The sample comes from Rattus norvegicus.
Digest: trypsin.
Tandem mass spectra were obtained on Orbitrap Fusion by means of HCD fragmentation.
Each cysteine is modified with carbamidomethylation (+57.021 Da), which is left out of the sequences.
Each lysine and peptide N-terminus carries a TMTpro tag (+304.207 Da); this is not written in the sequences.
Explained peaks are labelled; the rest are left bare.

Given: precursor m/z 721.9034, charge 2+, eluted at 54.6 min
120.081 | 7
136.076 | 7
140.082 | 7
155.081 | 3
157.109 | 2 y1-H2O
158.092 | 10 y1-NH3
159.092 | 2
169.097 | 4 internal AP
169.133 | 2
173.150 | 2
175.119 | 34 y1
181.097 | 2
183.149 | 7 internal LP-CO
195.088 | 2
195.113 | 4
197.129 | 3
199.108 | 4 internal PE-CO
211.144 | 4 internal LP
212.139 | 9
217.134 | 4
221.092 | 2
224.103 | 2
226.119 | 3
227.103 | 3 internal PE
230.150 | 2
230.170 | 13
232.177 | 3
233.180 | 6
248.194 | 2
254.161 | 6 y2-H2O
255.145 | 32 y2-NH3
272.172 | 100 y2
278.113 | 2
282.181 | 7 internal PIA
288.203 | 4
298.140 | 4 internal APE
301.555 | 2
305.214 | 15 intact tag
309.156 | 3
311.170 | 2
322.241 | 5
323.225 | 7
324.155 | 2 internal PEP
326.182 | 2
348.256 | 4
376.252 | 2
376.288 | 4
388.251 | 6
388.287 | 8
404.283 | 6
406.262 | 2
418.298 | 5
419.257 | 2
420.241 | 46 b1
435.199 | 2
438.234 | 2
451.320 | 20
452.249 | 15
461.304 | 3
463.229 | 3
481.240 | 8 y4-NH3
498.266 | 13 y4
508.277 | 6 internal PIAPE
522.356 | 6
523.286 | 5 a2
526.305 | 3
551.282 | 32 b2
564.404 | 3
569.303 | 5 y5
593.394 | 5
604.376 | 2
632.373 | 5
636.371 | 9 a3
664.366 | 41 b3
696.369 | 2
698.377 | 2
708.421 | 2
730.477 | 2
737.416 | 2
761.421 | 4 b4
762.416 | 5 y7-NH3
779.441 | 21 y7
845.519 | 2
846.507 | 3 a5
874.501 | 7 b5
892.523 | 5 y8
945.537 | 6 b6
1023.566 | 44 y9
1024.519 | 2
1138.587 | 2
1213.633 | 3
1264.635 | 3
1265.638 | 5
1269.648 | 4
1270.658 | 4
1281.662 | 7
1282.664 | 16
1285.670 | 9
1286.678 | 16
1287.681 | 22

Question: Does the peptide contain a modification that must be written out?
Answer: No modification to report.

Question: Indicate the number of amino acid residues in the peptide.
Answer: 10 residues in total.

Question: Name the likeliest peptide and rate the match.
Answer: DMLPIAPEPR [99%]

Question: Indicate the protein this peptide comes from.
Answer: Phosphatidylinositol-3,5-bisphosphate 3-phosphatase MTMR3 (Mtmr3, Q5PQT2), residues 873 to 882.